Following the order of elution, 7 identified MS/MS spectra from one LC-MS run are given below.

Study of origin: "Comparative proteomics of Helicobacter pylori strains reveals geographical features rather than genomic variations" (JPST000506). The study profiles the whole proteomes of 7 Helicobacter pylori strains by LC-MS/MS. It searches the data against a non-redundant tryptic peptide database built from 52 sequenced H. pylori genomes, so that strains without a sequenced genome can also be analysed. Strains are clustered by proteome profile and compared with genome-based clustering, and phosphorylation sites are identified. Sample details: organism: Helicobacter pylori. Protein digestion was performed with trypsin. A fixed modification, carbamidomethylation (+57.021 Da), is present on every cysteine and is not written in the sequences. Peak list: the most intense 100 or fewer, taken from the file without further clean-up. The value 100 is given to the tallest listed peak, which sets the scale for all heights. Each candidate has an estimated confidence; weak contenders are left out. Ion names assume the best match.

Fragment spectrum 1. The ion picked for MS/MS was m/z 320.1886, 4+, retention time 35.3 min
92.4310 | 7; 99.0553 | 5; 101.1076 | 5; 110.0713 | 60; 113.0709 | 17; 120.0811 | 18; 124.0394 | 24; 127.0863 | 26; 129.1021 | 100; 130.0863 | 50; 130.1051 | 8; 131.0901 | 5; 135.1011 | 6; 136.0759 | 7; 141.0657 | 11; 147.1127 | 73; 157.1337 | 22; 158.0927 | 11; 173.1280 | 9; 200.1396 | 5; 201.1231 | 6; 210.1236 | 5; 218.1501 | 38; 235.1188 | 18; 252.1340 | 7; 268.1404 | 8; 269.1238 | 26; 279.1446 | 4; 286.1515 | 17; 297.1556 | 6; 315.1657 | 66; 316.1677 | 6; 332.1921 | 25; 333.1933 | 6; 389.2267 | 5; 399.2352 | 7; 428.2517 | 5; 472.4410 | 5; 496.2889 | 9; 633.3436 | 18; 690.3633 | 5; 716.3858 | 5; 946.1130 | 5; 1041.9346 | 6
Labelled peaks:
mz,ion
147.11,y1
218.15,y2
332.19,y3
286.15,b2
399.24,b3
496.29,b4
633.34,b5
129.10,y1-H2O
130.09,y1-NH3
200.14,y2-H2O
201.12,y2-NH3
315.17,y3-NH3
428.25,y4-NH3
268.14,b2-H2O
269.12,b2-NH3
716.39,b6-H2O
235.12,int PH
101.11,K immonium
110.07,H immonium
130.11,y1-H2O M+1
131.09,y1-NH3 M+1
316.17,y3-NH3 M+1
333.19,y3 M+1
Leading candidate: ERIPHTVLNAK (confidence 99%)

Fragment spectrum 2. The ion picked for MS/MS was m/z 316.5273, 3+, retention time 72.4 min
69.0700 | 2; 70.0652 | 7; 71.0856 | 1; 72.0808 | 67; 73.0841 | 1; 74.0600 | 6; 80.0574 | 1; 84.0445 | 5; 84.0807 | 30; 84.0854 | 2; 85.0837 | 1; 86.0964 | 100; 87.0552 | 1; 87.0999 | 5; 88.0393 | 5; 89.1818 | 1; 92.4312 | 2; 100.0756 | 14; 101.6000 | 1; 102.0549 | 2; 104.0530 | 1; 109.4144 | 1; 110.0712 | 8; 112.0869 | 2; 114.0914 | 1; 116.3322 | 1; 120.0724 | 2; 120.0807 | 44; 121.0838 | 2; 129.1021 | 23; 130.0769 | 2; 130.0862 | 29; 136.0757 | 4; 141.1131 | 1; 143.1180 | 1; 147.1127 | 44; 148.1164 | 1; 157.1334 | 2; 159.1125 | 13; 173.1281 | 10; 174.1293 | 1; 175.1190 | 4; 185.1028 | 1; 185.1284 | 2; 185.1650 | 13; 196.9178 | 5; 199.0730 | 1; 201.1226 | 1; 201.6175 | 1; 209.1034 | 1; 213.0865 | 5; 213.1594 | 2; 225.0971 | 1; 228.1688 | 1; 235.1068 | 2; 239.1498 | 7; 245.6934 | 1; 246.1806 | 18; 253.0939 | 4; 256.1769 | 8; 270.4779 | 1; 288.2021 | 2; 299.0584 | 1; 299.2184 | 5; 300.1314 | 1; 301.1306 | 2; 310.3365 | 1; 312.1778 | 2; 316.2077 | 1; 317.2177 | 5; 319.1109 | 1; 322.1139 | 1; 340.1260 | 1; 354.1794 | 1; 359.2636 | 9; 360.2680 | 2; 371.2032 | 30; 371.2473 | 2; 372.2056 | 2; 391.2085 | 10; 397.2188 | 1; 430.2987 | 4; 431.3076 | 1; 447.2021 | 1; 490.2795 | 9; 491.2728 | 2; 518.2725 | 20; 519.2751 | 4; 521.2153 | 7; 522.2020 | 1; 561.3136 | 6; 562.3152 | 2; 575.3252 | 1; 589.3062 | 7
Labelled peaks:
mz,ion
147.11,y1
74.06,y1 2+
246.18,y2
359.26,y3
430.30,y4
256.18,b2
371.20,b3
518.27,b4
589.31,b5
129.10,y1-H2O
130.09,y1-NH3
228.17,y2-H2O
239.15,b2-NH3
120.08,b2-NH3 2+
354.18,b3-NH3
490.28,a4
561.31,a5
157.13,int AL-CO
185.13,int AL
185.17,int LV-CO
213.16,int LV
72.08,V immonium
84.08,K-NH3 immonium
86.10,L/I immonium
88.04,D immonium
112.09,R-NH3 immonium
73.08,V immonium M+1
85.08,K-NH3 immonium M+1
87.10,L/I immonium M+1
148.12,y1 M+1
360.27,y3 M+1
372.21,b3 M+1
519.28,b4 M+1
562.32,a5 M+1
Leading candidate: VRDFALVK (confidence 99%)

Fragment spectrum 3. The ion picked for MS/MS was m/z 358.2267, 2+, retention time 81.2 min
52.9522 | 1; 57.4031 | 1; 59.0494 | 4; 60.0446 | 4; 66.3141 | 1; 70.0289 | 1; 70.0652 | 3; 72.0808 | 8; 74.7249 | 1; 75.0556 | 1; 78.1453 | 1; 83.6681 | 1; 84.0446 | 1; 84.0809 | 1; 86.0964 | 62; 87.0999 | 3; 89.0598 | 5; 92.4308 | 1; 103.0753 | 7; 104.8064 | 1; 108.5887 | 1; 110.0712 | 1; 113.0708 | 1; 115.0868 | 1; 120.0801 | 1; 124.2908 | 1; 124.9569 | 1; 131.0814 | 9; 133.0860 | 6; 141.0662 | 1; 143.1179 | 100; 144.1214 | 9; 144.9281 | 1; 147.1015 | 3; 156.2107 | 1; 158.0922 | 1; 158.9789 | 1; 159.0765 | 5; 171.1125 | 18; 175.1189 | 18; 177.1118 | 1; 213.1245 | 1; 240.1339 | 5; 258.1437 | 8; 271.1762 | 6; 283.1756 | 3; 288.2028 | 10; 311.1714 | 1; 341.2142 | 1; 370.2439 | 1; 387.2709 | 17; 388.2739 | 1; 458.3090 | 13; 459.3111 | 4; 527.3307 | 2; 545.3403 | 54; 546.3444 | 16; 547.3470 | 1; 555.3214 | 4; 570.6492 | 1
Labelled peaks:
mz,ion
175.12,y1
288.20,y2
387.27,y3
458.31,y4
545.34,y5
171.11,b2
258.14,b3
158.09,y1-NH3
271.18,y2-NH3
370.24,y3-NH3
527.33,y5-H2O
240.13,b3-H2O
311.17,b4-H2O
143.12,a2
131.08,int SA-CO
141.07,int SA-H2O
159.08,int SA
60.04,S immonium
72.08,V immonium
86.10,L/I immonium
87.10,L/I immonium M+1
144.12,a2 M+1
388.27,y3 M+1
459.31,y4 M+1
546.34,y5 M+1
547.35,y5 M+2
Leading candidate: GLSAVLR (confidence 99%)

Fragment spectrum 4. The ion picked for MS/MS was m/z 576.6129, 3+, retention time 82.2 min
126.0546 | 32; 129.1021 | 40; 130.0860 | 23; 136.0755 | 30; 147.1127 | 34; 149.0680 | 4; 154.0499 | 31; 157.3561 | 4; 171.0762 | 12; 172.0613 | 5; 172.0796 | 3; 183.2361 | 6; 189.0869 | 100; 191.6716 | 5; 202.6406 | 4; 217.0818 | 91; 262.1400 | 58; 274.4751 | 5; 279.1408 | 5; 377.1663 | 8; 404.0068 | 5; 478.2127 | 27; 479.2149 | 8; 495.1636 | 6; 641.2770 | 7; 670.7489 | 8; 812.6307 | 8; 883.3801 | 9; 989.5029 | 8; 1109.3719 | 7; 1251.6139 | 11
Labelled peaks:
mz,ion
147.11,y1
262.14,y2
377.17,y3
189.09,y3 2+
478.21,y4
641.28,y5
217.08,b2
129.10,y1-H2O
130.09,y1-NH3
479.21,int VYTD
136.08,Y immonium
Leading candidate: SELYRPNQVYTDDK (confidence 90%)

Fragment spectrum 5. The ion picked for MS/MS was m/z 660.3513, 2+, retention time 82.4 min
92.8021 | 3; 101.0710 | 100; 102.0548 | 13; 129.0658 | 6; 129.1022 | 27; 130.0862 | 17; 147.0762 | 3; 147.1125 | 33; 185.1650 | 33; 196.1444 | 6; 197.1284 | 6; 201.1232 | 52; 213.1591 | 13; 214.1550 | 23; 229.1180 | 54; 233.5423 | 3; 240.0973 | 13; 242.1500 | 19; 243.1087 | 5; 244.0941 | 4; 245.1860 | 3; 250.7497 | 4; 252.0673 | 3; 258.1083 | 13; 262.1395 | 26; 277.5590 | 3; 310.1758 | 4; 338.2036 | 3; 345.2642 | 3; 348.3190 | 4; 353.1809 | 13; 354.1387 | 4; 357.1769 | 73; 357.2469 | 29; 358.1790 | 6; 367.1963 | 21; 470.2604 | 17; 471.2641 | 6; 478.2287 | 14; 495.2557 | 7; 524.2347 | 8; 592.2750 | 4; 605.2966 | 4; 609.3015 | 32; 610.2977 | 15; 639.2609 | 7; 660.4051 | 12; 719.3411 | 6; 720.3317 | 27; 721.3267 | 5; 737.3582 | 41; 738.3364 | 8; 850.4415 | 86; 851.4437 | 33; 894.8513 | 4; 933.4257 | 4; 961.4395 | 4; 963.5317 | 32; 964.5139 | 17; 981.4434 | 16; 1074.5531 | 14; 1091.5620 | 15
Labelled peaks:
mz,ion
147.11,y1
310.18,y2
367.20,y3
495.26,y4
609.30,y5
737.36,y6
850.44,y7
963.53,y8
229.12,b2
357.18,b3
470.26,b4
129.10,y1-H2O
130.09,y1-NH3
478.23,y4-NH3
592.28,y5-NH3
720.33,y6-NH3
1074.55,y9-NH3
201.12,a2
214.16,int QI-CO
240.10,int EQ-H2O
242.15,int QI
243.11,int QN
258.11,int EQ
101.07,Q immonium
102.05,E immonium
358.18,b3 M+1
471.26,b4 M+1
851.44,y7 M+1
Leading candidate: VEQILQNQGYK (confidence 99%)

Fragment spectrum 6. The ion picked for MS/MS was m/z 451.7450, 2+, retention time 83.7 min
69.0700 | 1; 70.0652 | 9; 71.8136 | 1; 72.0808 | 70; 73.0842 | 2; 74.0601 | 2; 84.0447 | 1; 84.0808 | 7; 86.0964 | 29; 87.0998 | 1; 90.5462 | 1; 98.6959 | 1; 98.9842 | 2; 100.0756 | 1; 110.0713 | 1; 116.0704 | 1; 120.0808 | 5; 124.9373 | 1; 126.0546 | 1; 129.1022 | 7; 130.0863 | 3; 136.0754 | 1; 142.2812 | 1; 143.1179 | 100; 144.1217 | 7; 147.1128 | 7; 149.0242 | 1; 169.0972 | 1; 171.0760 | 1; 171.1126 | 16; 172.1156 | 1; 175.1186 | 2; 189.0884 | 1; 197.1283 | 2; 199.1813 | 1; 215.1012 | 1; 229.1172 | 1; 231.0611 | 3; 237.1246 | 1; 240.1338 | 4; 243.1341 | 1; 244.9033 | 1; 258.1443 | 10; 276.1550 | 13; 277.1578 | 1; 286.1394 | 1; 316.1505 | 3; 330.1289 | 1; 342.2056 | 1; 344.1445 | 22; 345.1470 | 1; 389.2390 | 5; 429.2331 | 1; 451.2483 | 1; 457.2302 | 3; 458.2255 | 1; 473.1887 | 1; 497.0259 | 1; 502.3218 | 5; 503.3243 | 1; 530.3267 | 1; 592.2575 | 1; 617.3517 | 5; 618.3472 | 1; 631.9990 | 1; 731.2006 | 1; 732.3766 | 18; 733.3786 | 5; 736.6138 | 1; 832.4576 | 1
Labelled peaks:
mz,ion
147.11,y1
276.16,y2
389.24,y3
502.32,y4
617.35,y5
732.38,y6
171.11,b2
286.14,b3
129.10,y1-H2O
130.09,y1-NH3
143.12,a2
258.14,a3
215.10,int VD
229.12,int DL
231.06,int DD
243.13,int IE
330.13,int VDD
344.14,int DDL
457.23,int DDLI
72.08,V immonium
84.04,E-H2O immonium
84.08,K-NH3 immonium
86.10,L/I immonium
73.08,V immonium M+1
87.10,L/I immonium M+1
144.12,a2 M+1
172.12,b2 M+1
277.16,y2 M+1
345.15,int DDL M+1
503.32,y4 M+1
733.38,y6 M+1
Leading candidate: AVDDLIEK (confidence 99%)

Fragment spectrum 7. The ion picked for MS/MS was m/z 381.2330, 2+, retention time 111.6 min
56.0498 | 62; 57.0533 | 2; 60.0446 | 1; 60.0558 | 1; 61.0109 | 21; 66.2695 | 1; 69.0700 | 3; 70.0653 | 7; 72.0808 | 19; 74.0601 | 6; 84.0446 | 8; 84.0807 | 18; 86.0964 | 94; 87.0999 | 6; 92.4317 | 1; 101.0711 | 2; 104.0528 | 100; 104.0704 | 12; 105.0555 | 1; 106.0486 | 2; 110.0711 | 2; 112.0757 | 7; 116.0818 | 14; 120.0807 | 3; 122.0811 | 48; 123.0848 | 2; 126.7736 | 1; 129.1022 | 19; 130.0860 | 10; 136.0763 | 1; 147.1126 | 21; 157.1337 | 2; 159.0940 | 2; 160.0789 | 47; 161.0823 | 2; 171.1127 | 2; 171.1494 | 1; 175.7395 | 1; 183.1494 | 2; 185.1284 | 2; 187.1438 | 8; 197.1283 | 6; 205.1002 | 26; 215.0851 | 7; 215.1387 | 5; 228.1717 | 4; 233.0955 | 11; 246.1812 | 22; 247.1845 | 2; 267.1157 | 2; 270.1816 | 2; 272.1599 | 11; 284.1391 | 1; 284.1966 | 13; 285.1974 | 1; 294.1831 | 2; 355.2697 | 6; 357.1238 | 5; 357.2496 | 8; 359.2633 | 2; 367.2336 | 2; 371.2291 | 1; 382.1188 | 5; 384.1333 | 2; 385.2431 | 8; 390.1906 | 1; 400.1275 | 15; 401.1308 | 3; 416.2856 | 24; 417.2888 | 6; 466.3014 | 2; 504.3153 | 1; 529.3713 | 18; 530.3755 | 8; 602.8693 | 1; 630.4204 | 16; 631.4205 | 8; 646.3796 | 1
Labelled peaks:
mz,ion
147.11,y1
246.18,y2
359.26,y3
416.29,y4
529.37,y5
630.42,y6
233.10,b2
129.10,y1-H2O
130.09,y1-NH3
228.17,y2-H2O
215.09,b2-H2O
205.10,a2
171.11,int IG
187.14,int TI-CO
197.13,int TI-H2O
215.14,int TI
270.18,int GLV
272.16,int TIG
284.20,int IGL
385.24,int TIGL
72.08,V immonium
74.06,T immonium
84.08,K-NH3 immonium
86.10,L/I immonium
104.05,M immonium
87.10,L/I immonium M+1
105.06,M immonium M+1
247.18,y2 M+1
285.20,int IGL M+1
417.29,y4 M+1
530.38,y5 M+1
631.42,y6 M+1
Leading candidate: MTIGLVK (confidence 99%)